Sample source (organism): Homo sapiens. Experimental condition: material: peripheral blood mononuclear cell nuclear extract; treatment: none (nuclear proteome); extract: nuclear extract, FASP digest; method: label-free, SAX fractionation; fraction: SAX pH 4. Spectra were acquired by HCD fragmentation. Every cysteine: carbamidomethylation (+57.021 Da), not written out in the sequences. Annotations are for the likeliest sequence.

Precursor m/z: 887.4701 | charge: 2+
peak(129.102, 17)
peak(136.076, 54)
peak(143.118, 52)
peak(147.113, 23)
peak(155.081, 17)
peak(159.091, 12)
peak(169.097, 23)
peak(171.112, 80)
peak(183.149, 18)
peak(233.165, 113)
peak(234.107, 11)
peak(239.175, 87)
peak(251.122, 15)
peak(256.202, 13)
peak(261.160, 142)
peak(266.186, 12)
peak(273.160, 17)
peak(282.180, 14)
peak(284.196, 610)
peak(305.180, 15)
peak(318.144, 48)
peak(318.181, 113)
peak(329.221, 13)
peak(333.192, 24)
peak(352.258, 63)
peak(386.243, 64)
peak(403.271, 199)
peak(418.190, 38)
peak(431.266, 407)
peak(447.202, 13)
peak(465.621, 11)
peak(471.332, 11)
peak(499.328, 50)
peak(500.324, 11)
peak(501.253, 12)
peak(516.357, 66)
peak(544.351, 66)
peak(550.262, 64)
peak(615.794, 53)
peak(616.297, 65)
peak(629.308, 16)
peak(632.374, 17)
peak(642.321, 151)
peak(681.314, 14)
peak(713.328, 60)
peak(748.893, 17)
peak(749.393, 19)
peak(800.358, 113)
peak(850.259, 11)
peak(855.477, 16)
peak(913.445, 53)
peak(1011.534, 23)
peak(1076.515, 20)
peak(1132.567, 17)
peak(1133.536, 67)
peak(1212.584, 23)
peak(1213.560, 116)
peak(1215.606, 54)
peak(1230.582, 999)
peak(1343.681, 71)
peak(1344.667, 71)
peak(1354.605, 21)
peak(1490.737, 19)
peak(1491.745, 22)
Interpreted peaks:
129.10 → y1-18
136.08 → immonium Y
143.12 → a2
147.11 → y1
155.08 → PG internal
171.11 → b2
233.17 → IF-28 internal
256.20 → a3
261.16 → IF internal
266.19 → b3-18
284.20 → b3
305.18 → y3
318.14 → PGY internal
403.27 → a4
431.27 → b4
516.36 → a5
544.35 → b5
550.26 → y5
615.79 → y11^2
616.30 → y11^2 isotope
713.33 → y6
800.36 → y7
913.45 → y8
1076.52 → y9
1133.54 → y10
1212.58 → y11-18
1213.56 → y11-17
1230.58 → y11
1343.68 → y12
1490.74 → y13
1491.75 → y13 isotope
Proposed peptide: GIIFIPGYLSYMNGTK 99%
Formula: C84H128N18O22S; Monoisotopic mass: 1772.9171 Da; Bonds covered: 12 of 15; From protein: Palmitoyl-protein thioesterase ABHD10, mitochondrial (ABHD10, Q9NUJ1); Protein positions: 77-92; Taxon: Homo sapiens; Precursor neutral mass: 1772.926 Da; Order taken from the database: G1-I2, M12-N13, G14-T15